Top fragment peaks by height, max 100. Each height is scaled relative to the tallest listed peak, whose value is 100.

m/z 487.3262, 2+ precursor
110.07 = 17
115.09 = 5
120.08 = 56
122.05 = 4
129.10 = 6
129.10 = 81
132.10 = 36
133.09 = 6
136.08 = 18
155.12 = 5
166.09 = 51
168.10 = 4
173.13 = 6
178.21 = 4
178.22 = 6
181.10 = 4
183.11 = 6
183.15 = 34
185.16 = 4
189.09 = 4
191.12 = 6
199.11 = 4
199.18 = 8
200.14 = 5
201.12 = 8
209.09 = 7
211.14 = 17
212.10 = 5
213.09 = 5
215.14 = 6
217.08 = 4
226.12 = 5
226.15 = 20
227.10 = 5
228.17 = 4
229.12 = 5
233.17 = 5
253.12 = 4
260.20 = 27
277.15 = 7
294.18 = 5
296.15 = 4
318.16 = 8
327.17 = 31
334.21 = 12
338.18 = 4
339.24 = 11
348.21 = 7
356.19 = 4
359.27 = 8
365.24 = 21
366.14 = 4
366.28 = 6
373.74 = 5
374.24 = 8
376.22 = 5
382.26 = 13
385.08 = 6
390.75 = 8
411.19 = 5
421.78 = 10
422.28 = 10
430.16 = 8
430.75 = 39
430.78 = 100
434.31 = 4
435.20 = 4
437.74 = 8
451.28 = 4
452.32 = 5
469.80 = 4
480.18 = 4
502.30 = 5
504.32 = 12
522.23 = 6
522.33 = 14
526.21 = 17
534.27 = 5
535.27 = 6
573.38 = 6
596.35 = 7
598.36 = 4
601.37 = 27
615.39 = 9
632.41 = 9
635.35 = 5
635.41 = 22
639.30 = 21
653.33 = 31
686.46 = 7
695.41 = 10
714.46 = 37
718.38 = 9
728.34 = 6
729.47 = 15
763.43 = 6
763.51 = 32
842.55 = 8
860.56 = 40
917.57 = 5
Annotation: y1 +L 132.10; y2 +K 260.20; y3 +V 359.27; y4 +Y 522.33; y5 +L 635.41; y6 +K 763.51; y6 2+ 382.26; y7 +P 860.56; y7 2+ 430.78; b2 +LP 211.14; b3 +K 339.24; b4 +L 452.32; b5 +Y 615.39; b6 +V 714.46; b7 +K 842.55; b7 2+ 421.78; y4-H2O 504.32; y6-NH3 2+ 373.74; b4-H2O 434.31; b5-NH3 598.36; a2 183.15; a6 686.46; int. LYV 376.22; int. PKLY 502.30; int. PKLYV 601.37; int. PKLYVK 729.47; imm(Y) 136.08
Hits:
* LPKLYVKL - very strong, 99%
Mods: none; Calculated mass: 972.6372 Da; Precursor mass error: +0.7 ppm; Explained intensity: 42%; Cleavages seen: 7 of 7; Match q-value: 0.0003; Precursor neutral mass: 972.638 Da; Order not fixed by the main ion series: none

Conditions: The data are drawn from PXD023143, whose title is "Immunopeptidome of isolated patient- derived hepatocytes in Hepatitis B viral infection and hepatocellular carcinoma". This sample is of Homo sapiens origin. No protease was used to prepare these peptides. Spectra were acquired by HCD fragmentation; the instrument was Orbitrap Fusion Lumos.